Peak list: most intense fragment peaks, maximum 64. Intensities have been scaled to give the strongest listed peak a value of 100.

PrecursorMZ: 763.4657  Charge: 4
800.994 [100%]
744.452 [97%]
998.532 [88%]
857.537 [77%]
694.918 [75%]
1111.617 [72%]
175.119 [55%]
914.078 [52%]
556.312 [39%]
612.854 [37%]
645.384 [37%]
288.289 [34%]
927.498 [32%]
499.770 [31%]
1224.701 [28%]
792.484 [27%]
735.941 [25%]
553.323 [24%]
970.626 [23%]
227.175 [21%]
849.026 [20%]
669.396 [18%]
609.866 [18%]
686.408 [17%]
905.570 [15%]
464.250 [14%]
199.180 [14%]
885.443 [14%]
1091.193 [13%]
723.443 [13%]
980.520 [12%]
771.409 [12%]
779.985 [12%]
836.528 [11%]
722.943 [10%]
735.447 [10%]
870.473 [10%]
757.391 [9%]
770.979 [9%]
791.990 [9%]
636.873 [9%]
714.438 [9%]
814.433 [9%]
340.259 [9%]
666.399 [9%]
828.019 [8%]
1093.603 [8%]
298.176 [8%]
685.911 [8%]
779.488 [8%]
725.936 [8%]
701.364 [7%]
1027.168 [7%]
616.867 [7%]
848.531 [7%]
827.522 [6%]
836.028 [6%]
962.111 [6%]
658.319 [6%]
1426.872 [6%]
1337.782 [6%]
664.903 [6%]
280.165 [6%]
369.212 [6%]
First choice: PISIATGMVGALLLLLVVALGIGLFMRRR (weak) or IPSIATGMVGALLLLLVVALGIGLFMRRR (very weak)
These differ by one swap of neighbours.
Assignments for the first candidate:
- y1, 175.119
- internal LL-CO, 199.180
- internal LL, 227.175
- b3-H2O, 280.165
- b3, 298.176
- internal LLL, 340.259
- y9²⁺, 553.323
- y10²⁺, 609.866
- y11-NH3²⁺, 636.873
- y11²⁺, 645.384
- y12-NH3²⁺, 686.408
- y12²⁺, 694.918
- y13-NH3²⁺, 735.941
- y13²⁺, 744.452
- b8, 771.409
- y14-NH3²⁺, 792.484
- y14²⁺, 800.994
- y15-NH3²⁺, 849.026
- y15²⁺, 857.537
- b9, 870.473
- y16-NH3²⁺, 905.570
- y16²⁺, 914.078
- b10, 927.498
- y17-NH3²⁺, 962.111
- y17²⁺, 970.626
- b11-H2O, 980.520
- b11, 998.532
- y18²⁺, 1027.168
- y20²⁺, 1091.193
- b12-H2O, 1093.603
- b12, 1111.617
- b13, 1224.701
- b14, 1337.782

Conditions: The sample was obtained from Homo sapiens. Sample details: material: cells; genotype: wild type EGFR; extract: EGFR immunoprecipitate; method: AP-MS, Q Exactive. Proteins were proteolysed with trypsin. For these spectra the fragmentation method was HCD.